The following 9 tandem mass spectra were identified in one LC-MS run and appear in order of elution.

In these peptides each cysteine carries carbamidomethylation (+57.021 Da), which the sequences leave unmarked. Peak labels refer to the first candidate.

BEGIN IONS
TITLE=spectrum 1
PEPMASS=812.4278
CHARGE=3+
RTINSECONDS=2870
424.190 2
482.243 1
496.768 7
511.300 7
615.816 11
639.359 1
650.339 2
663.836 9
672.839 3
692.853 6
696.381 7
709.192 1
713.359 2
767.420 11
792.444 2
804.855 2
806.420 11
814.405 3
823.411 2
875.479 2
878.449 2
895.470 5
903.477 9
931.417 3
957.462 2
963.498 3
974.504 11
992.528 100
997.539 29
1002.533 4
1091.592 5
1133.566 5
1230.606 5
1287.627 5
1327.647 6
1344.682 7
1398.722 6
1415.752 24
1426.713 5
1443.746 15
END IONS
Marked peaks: y5 (511.300), y6 +Q (639.359), y7 +G (696.381), y8 +A (767.420), y9 +Q (895.470), y10 +P (992.528), y10 2+ (496.768), y11 +V (1091.592), y20 2+ (997.539), b7 (823.411), b13 (1344.682), b13 2+ (672.839), b14 +V (1443.746), y9-NH3 (878.449), b4-H2O (424.190), b13-NH3 (1327.647), b13-H2O 2+ (663.836), b14-NH3 (1426.713), b14-H2O 2+ (713.359), a14 (1415.752), prec-H2O 3+ (806.420)
Sequence: QGQQPQRPAPAGQVPQAGQPAPAR
How sure: 90%
Other possibilities: none close
Calculated monoisotopic mass: 2434.2578 Da; Bond coverage: 9 of 23; Protein match: Emp24/gp25L/p24 family protein (TGRH88_050260, A0A7J6JWZ3)

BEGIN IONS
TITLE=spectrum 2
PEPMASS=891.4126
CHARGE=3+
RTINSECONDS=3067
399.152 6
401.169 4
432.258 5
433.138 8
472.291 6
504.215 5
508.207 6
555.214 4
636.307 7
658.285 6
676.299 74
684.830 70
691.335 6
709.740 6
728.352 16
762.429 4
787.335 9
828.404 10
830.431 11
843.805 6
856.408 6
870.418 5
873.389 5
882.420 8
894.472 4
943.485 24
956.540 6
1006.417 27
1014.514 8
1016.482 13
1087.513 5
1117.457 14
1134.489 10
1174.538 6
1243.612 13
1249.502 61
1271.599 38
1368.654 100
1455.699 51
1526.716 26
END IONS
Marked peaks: y4 (432.258), y7 +SGD (691.335), y8 +H (828.404), y10 +ST (1016.482), y11 +A (1087.513), y12 +S (1174.538), y13 +P (1271.599), y13 2+ (636.307), y14 +P (1368.654), y14 2+ (684.830), y15 +S (1455.699), y15 2+ (728.352), y16 +A (1526.716), b7-H2O (555.214)
Sequence: GDQSGGAGSASSALASPPSASTHSGDASVR
How sure: 90%
Other possibilities: none close
Calculated monoisotopic mass: 2671.2070 Da; Bond coverage: 10 of 29; Protein match: Cyclin-dependent kinase 2 homolog (BN1205_106290, B6KR18)

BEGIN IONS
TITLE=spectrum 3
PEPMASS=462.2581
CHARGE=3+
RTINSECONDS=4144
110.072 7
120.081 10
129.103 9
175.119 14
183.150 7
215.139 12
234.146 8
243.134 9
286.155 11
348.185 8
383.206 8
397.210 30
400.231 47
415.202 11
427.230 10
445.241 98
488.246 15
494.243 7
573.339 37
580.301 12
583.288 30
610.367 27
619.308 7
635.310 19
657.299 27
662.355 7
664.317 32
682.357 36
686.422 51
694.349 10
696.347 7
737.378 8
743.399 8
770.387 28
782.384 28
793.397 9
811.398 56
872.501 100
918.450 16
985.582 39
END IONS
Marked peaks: y4 (348.185), y5 +P (445.241), y6 +K (573.339), y7 +L (686.422), y8 +W (872.501), y9 +L (985.582), y1-H2O (129.103), y5-H2O (427.230)
Sequence: TSGGPLWLKPGSGK
How sure: 90%
Other possibilities: none close
Calculated monoisotopic mass: 1383.7510 Da; Bond coverage: 6 of 13; Protein match: Uncharacterized protein (TGRH88_008030, A0A7J6KD13)
Apparently also in the isolation window: IEVWYSK (2+), giving y2 (234.146), b2 (243.134), y3 (397.210), y4 (583.288), y5 (682.357), y6 (811.398)

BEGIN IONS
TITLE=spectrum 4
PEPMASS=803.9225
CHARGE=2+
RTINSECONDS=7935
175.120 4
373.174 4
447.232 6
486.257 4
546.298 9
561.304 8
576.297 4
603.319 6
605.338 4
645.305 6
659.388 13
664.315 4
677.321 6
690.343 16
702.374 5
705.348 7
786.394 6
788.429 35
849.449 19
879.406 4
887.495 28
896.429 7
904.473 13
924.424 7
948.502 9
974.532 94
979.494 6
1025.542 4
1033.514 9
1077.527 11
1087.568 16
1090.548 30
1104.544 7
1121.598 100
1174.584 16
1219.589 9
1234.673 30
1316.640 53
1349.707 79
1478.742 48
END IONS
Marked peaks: y1 +R (175.120), y5 (447.232), y6 +V (546.298), y7 +I (659.388), y8 +E (788.429), y9 +V (887.495), y10 +S (974.532), y11 +F (1121.598), y11 2+ (561.304), y12 +L (1234.673), y13 +D (1349.707), y14 +E (1478.742), b3 +KED (373.174), b4 +L (486.257)
Sequence: KEDLFSVEIVGGGTR
How sure: 90%
Other possibilities: none close
Calculated monoisotopic mass: 1605.8362 Da; Bond coverage: 11 of 14; Protein match: DnaK family protein (BN1205_070540, B9QLT2)
Apparently also in the isolation window: NTGVVLEHQLPEGETIEGLSER (3+), giving y6 (690.343), y8 (904.473), y9 (1033.514), y11 (1219.589), y12 (1316.640)

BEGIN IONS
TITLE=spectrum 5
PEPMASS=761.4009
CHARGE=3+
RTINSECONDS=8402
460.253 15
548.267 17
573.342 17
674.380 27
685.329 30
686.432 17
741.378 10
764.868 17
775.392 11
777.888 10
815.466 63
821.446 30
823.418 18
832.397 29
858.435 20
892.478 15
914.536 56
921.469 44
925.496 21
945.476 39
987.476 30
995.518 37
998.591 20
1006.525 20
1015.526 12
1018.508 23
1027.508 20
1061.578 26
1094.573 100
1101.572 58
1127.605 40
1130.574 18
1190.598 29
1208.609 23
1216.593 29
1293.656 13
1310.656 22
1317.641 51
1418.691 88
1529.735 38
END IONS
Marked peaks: y6 (548.267), y7 +H (685.329), y8 +F (832.397), y9 +L (945.476), y11 +GV (1101.572), y12 +D (1216.593), y13 +T (1317.641), y14 +T (1418.691), y16 2+ +VQ (823.418), y18 2+ +PV (921.469), y10-NH3 (1027.508), y15-NH3 (1529.735), y15-H2O 2+ (764.868)
Sequence: AAVGAAPVVQTTDGVLFHSGDAAK
How sure: 90%
Other possibilities: none close
Calculated monoisotopic mass: 2281.1703 Da; Bond coverage: 10 of 23

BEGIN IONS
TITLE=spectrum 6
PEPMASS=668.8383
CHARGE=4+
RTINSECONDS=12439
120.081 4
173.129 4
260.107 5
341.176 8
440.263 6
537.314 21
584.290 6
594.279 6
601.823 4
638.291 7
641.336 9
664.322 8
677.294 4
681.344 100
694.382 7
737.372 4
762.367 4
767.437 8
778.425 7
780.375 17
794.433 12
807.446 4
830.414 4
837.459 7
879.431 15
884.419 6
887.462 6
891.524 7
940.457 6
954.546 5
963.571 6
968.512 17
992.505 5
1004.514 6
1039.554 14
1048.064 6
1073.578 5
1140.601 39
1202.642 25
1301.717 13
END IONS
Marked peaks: y5 (584.290), y6 +P (681.344), y6 2+ (341.176), y7 +I (794.433), y14 2+ (780.375), y19 2+ (1048.064), b3 +MGA (260.107), y6-NH3 (664.322), y19-NH3 2+ (1039.554)
Sequence: MGAASCPLLIVHGLDDEVIPTNHGR
How sure: 90%
Other possibilities: none close
Calculated monoisotopic mass: 2671.3210 Da; Bond coverage: 6 of 24; Protein match: Hydrolase (TGRH88_069200, A0A7J6K3V0)

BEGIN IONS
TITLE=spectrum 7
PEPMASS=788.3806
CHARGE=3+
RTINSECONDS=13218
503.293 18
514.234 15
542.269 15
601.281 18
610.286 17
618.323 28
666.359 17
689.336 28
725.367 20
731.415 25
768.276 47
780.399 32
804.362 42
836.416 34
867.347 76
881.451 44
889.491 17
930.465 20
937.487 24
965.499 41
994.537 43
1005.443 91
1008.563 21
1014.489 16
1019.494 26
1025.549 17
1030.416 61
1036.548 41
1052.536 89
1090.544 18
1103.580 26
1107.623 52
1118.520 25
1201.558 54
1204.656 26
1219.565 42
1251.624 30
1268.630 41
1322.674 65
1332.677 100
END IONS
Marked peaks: y5 (503.293), y6 +D (618.323), y7 +L (731.415), y9 +SF (965.499), y10 +S (1052.536), b6 (768.276), b7 +V (867.347), b8 +Y (1030.416)
Sequence: HEDEQEVYPALSSFLDTGAVR
How sure: 90%
Other possibilities: none close
Calculated monoisotopic mass: 2362.1077 Da; Bond coverage: 8 of 20; Protein match: Uncharacterized protein (BN1205_027560, B6KRG4)

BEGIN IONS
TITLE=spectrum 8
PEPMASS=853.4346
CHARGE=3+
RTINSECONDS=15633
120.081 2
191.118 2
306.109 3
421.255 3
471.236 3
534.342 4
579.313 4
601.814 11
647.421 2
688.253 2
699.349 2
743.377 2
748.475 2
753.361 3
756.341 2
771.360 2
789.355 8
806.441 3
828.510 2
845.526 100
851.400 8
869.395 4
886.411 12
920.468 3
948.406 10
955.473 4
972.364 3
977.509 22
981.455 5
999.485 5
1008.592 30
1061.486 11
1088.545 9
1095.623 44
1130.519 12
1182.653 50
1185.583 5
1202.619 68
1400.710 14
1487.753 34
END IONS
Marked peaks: y5 (579.313), y8 +GGI (806.441), y10 +GN (977.509), y12 +PQ (1202.619), y12 2+ (601.814), b4 (471.236), b6 +VE (699.349), b11 (1130.519), y11-NH3 (1088.545), y12-NH3 (1185.583), immonium F (120.081)
Sequence: VNAWVEDTTGGLIPQGNGGIFDIGK
How sure: 90%
Other possibilities: none close
Calculated monoisotopic mass: 2557.2813 Da; Bond coverage: 7 of 24; Protein match: Putative transmembrane protein (BN1205_014440, A0A0F7UMW9)

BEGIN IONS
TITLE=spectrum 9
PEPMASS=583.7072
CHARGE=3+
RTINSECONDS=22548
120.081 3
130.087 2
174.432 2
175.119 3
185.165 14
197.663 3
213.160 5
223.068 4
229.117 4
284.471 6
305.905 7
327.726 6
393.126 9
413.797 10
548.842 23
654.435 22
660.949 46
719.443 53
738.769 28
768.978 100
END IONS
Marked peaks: y1 +R (175.119), y5 (654.435), y5 2+ (327.726), y9 2+ (548.842), y12 2+ +DLL (719.443), y13 2+ +V (768.978), b2 +LV (213.160), a2 (185.165), internal DL (229.117)
Sequence: LVVDLLTLLDLPLRR
How sure: 90%
Other possibilities: none close
Calculated monoisotopic mass: 1748.0924 Da; Bond coverage: 5 of 14; Protein match: Cytosolic Fe-S cluster assembly factor NUBP1 homolog (BN1205_080110, V5BD76)

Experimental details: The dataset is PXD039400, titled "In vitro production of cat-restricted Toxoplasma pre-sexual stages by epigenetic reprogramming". Species in the dataset: Homo sapiens and Toxoplasma gondii RH. The sample: strain: RH AP2XII-1 mAID / AP2XI-2 mAID; material: infected human foreskin fibroblast cells; genotype: AP2XII-1 and AP2XI-2 conditional double knockdown (auxin-inducible degron); treatment: indole-3-acetic acid (AP2 depletion); time: 48 h; medium: DMEM with 10% fetal bovine serum. Digestion: trypsin. Data acquired on Q Exactive HF.